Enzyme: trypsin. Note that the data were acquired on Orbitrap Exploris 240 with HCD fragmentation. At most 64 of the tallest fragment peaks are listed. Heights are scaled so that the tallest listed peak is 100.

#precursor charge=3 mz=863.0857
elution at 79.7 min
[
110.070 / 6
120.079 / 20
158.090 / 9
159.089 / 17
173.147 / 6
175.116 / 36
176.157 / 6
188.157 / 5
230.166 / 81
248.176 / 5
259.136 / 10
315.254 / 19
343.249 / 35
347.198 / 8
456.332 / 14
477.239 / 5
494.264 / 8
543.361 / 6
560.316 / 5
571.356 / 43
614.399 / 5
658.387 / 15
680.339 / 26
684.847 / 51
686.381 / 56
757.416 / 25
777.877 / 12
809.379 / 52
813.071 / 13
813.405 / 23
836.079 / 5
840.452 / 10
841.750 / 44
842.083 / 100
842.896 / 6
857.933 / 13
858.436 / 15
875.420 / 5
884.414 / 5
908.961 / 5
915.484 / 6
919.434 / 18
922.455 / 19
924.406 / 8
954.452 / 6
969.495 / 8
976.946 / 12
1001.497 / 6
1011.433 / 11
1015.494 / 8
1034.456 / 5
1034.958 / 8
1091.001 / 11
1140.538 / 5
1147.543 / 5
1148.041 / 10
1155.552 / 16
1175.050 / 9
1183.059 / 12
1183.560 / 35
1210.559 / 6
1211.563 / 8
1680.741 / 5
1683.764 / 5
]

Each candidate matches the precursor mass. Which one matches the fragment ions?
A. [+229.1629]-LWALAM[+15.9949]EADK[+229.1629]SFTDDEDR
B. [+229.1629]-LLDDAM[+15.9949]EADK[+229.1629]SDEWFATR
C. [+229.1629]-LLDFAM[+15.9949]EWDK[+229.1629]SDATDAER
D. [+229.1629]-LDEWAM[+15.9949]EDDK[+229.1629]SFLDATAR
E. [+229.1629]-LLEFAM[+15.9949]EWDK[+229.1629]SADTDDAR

B.

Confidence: almost certain, 99%
Peak assignments: {"immonium F": 120.079, "y1-NH3": 158.090, "immonium W": 159.089, "y1": 175.116, "whole tag": 230.166, "y2-NH3": 259.136, "a1": 315.254, "b1": 343.249, "y3": 347.198, "b2": 456.332, "y4-NH3": 477.239, "y4": 494.264, "a3": 543.361, "internal-DK[+229.1629]S": 560.316, "b3": 571.356, "a4": 658.387, "y5": 680.339, "y9++": 684.847, "b4": 686.381, "b5": 757.416, "y11++": 777.877, "y6": 809.379, "b6-CH4SO": 840.452, "prec-CH4SO+++": 841.750, "prec-CH4SO+++ isotope": 842.083, "y7": 924.406, "b13++": 954.452, "b7-CH4SO": 969.495, "y8": 1011.433, "b16-H2O++": 1147.543, "b16-H2O++ isotope": 1148.041, "b9-CH4SO": 1155.552}